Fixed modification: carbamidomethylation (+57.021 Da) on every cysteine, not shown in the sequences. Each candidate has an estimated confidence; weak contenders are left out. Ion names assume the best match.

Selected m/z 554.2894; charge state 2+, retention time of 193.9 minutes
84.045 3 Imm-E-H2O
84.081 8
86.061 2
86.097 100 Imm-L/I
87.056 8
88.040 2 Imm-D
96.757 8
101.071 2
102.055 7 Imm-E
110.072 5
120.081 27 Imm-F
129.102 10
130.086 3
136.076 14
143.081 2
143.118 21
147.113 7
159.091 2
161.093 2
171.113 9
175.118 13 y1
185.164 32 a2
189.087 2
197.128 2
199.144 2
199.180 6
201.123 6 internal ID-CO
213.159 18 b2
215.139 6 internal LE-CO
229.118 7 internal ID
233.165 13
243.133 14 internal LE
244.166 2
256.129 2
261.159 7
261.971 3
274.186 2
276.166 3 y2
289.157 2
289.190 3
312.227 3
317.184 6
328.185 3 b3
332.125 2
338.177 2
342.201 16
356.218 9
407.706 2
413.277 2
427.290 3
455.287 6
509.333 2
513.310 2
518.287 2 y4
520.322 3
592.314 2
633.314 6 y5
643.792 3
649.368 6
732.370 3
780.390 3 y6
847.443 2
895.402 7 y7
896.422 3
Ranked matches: {"VIDFDLETR": "very high, 99%"}
PTMs: none; Error: +3.1 ppm; Bond coverage: 6 of 8; Source protein: S1 motif domain-containing protein (TRIADDRAFT_61471, B3SB29); Residues: 834-842; Observed mass: 1106.564 Da

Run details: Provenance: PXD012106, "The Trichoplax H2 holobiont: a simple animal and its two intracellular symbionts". The sample material stems from Trichoplax sp. H2. Conditions of this sample: material: whole animals. The digest was prepared with trypsin. MS/MS on Q Exactive, fragmentation by HCD.